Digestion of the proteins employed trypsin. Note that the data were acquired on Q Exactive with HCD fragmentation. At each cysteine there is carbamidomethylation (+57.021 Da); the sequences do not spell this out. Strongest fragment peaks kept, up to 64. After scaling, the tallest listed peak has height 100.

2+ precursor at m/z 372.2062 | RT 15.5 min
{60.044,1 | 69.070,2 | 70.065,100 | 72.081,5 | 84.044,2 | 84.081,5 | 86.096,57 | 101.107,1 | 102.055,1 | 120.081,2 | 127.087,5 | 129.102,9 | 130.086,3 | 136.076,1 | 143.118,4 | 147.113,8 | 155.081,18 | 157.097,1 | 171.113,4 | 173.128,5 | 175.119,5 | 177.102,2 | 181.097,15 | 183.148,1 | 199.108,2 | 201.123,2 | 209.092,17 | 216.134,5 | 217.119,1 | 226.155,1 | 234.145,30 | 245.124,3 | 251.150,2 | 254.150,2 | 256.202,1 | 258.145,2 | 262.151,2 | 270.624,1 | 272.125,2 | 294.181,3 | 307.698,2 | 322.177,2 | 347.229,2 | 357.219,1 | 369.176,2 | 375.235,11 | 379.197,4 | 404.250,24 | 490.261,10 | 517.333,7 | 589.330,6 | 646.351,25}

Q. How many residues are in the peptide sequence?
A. The peptide has 7 residues.

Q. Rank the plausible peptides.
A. {"PGVDISR": "probable"}

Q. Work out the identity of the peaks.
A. 60.044 imm. S, 70.065 imm. P, 72.081 imm. V, 86.096 imm. L/I, 127.087 a2, 129.102 internal GV-CO, 155.081 b2, 157.097 internal GV, 173.128 internal IS-CO, 175.119 y1, 201.123 internal IS, 226.155 a3, 245.124 y2-NH3, 254.150 b3, 262.151 y2, 272.125 internal GVD, 369.176 b4, 375.235 y3, 490.261 y4, 589.330 y5, 646.351 y6